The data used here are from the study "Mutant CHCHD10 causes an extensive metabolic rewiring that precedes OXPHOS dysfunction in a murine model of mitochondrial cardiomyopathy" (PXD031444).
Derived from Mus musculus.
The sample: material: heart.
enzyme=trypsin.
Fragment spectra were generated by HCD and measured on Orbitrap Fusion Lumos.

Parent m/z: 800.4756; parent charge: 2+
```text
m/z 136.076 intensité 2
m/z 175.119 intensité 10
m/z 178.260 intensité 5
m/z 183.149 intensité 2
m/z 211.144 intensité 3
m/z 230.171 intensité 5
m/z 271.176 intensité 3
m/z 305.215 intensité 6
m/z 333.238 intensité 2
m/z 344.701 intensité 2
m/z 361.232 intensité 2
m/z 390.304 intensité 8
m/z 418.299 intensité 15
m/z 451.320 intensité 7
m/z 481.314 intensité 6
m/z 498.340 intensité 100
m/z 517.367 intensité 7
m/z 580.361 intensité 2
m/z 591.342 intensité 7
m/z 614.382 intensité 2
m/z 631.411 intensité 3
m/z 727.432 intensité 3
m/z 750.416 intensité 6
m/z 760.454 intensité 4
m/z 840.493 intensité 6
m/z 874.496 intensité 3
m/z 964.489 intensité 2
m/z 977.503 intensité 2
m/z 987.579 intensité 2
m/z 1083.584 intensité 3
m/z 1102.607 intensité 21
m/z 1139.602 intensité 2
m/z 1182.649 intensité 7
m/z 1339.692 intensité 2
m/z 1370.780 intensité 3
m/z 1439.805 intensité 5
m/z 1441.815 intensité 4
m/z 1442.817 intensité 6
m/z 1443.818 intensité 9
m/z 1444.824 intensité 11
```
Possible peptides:
1. (tmtpro)-IVNEGGIDPLLR: 99%
Modified residues: a TMTpro tag on the N-terminus
Chemical formula: C65[13C]7H123N17[15N]2O21
Precursor mass error: +3.1 ppm
Explained intensity: 70%
Backbone bonds with an ion: 8 of 11
Organism: Mus musculus
Neutral mass: 1598.937 Da
Residues the ladder does not order: P9-L11
Peak assignments: 498.34 -> y4; 1102.61 -> b8; 418.30 -> b1; 175.12 -> y1; 390.30 -> a1; 1182.65 -> y11; 517.37 -> b2; 481.31 -> y4-NH3; 305.22 -> tag ion; 840.49 -> y8; 760.45 -> b4; 874.50 -> b6; 1083.58 -> y10; 631.41 -> b3; 211.14 -> int PL; 271.18 -> y2-NH3; 987.58 -> b7; 183.15 -> int PL-CO; 614.38 -> b3-NH3